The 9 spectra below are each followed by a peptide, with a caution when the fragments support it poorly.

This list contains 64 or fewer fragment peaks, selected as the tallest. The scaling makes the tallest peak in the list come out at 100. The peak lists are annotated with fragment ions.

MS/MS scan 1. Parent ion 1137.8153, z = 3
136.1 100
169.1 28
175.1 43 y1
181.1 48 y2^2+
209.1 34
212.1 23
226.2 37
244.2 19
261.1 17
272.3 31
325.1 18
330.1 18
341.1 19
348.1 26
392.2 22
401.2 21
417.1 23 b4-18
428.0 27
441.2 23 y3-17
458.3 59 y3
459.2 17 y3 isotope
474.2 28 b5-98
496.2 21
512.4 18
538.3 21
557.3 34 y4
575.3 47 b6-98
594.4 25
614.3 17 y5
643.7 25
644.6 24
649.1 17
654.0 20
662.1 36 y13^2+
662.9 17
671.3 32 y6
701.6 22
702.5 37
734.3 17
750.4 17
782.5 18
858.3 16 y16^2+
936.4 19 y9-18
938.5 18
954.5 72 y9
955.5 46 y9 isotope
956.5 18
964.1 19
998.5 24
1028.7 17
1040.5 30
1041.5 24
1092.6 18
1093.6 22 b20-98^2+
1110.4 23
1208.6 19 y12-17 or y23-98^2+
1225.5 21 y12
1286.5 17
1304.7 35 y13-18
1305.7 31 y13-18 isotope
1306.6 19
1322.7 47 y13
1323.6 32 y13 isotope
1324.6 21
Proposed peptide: GT(ph)PVHTPKES(ph)PAGT(ph)PNPT(ph)PPSSPSVGGVPWR [long shot]; GTPVHT(ph)PKES(ph)PAGT(ph)PNPT(ph)PPSSPSVGGVPWR [long shot]; GT(ph)PVHTPKES(ph)PAGT(ph)PNPTPPSS(ph)PSVGGVPWR [long shot]; GT(ph)PVHTPKES(ph)PAGTPNPT(ph)PPSS(ph)PSVGGVPWR [long shot]

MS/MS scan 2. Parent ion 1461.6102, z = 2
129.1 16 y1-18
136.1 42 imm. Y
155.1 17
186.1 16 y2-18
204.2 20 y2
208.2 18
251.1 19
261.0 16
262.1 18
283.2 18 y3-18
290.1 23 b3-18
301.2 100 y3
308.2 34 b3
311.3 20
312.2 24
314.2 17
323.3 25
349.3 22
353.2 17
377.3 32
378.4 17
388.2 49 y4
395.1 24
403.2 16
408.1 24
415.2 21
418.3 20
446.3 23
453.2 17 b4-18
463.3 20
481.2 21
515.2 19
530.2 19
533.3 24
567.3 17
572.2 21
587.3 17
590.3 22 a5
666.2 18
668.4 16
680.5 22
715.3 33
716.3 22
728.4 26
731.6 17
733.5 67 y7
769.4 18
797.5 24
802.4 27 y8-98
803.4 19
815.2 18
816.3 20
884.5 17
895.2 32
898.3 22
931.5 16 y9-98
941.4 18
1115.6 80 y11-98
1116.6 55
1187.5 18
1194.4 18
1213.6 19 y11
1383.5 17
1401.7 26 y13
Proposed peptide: GYSYFTGSSPPLS(ph)PSTPSES(ph)PTFSPGK [long shot]; GYSYFTGSS(ph)PPLSPSTPSES(ph)PTFSPGK [long shot]; GYSYFTGSSPPLSPST(ph)PSES(ph)PTFSPGK [long shot]; GYSYFT(ph)GSSPPLSPSTPSES(ph)PTFSPGK [long shot]

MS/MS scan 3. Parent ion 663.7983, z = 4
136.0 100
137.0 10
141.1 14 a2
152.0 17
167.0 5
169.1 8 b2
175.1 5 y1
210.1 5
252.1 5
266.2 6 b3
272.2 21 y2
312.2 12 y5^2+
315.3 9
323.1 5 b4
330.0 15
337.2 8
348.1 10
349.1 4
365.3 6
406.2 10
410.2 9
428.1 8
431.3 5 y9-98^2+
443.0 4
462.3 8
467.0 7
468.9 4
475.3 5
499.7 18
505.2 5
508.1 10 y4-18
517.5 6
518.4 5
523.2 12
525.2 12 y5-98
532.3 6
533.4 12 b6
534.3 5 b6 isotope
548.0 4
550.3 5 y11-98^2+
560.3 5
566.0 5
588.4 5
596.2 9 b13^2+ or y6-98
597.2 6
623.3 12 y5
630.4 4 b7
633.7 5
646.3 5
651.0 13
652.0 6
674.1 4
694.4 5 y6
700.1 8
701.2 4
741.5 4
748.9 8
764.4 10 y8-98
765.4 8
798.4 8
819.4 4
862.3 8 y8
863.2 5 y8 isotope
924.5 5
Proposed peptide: APPGPLPPAAS(ph)PGPPAAS(ph)PPAAPSS(ph)PR [likely]; APPGPLPPAAS(ph)PGPPAAS(ph)PPAAPS(ph)SPR [long shot]
From protein: Potassium/sodium hyperpolarization-activated cyclic nucleotide-gated channel 2 (Hcn2, O88703)
Organism: Mus musculus

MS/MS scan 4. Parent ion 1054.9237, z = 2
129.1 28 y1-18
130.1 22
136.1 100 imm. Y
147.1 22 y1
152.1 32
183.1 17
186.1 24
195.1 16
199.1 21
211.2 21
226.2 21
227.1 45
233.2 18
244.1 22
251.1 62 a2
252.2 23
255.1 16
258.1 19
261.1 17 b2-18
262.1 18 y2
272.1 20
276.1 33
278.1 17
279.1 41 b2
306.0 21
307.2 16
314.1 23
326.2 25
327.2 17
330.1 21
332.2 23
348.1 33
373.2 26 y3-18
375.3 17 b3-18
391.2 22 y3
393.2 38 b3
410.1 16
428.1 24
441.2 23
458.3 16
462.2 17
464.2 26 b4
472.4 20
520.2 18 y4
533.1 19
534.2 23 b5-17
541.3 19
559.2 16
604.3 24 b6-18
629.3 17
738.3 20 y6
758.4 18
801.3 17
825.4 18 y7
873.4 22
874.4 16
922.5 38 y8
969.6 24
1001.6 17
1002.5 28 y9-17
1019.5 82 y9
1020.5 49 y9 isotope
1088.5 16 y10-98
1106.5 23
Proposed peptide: DYNASASTIS(ph)PPSSMEEDK [toss-up]; DYNASAST(ph)ISPPSSMEEDK [long shot]; DYNASAS(ph)TISPPSSMEEDK [long shot]; DYNAS(ph)ASTISPPSSMEEDK [long shot]
From protein: Microtubule-associated protein 1B (Map1b, P14873)
Organism: Mus musculus

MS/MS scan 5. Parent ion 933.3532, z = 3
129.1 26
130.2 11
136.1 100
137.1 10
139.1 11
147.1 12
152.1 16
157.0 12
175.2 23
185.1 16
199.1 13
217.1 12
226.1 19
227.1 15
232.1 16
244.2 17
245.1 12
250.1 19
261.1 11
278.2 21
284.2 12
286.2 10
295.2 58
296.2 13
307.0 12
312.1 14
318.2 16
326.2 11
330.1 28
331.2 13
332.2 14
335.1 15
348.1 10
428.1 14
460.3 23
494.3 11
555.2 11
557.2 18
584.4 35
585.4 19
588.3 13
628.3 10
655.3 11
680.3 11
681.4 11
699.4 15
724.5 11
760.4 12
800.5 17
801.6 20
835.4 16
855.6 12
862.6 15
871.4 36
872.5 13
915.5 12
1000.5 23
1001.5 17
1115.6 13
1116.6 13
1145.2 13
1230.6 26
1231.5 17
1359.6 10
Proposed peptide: not identified

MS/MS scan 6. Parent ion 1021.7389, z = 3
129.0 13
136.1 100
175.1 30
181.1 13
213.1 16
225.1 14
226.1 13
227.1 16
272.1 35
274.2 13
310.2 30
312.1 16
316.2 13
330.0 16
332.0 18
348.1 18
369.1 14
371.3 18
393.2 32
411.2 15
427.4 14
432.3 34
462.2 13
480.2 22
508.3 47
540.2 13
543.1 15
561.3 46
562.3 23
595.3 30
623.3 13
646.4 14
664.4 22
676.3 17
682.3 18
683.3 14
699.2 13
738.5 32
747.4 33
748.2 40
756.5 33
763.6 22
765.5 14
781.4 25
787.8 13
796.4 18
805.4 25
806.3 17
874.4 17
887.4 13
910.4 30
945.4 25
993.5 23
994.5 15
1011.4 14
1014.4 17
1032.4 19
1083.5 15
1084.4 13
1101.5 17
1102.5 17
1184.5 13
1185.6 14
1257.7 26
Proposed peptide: no confident match

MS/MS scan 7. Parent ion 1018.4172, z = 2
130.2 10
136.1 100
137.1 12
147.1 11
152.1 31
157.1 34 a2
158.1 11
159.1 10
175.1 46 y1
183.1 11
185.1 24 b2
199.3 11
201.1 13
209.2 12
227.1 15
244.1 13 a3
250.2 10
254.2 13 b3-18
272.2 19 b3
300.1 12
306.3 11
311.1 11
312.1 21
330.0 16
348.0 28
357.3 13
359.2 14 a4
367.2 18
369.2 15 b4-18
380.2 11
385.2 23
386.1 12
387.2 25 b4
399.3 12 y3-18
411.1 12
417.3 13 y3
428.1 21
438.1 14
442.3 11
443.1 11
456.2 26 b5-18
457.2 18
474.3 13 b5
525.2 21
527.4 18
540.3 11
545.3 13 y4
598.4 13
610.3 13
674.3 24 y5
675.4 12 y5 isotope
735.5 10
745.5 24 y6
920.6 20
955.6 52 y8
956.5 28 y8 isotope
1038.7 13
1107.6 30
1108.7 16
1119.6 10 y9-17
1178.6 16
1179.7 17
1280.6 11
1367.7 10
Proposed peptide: SPSDSST(ph)AST(ph)PIAEQIER [long shot]; SPSDSS(ph)TAST(ph)PIAEQIER [long shot]; SPSDSSTAS(ph)T(ph)PIAEQIER [long shot]
From protein: Drebrin (Dbn1, Q9QXS6)
Organism: Mus musculus

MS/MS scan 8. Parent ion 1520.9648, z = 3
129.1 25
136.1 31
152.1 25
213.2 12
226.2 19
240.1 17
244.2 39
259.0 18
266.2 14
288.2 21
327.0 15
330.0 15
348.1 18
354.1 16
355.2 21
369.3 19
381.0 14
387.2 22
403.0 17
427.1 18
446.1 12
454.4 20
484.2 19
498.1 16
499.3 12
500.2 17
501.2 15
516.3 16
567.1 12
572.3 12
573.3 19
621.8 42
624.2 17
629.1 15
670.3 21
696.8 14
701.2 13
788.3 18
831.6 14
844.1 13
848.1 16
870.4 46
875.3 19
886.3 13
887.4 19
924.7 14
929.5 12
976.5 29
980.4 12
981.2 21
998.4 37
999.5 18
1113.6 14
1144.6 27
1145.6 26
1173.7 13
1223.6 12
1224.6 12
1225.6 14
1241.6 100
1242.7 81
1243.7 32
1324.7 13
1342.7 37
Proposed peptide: none found

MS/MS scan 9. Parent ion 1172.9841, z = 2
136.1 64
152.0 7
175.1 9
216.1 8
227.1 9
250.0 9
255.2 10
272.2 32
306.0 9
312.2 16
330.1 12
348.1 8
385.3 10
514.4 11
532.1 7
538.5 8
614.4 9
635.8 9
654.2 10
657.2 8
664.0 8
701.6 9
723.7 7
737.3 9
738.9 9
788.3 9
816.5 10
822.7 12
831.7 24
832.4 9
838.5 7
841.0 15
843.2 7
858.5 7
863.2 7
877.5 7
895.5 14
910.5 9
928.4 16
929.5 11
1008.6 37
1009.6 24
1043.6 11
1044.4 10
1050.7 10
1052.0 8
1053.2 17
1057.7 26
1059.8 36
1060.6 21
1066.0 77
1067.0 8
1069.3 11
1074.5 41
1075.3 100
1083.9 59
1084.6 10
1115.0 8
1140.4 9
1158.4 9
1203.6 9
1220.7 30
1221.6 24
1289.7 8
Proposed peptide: no confident match

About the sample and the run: The specimen is from Mus musculus. Acquired on Orbitrap Fusion Lumos. MS2 resolution: low (0.5 m/z tolerance).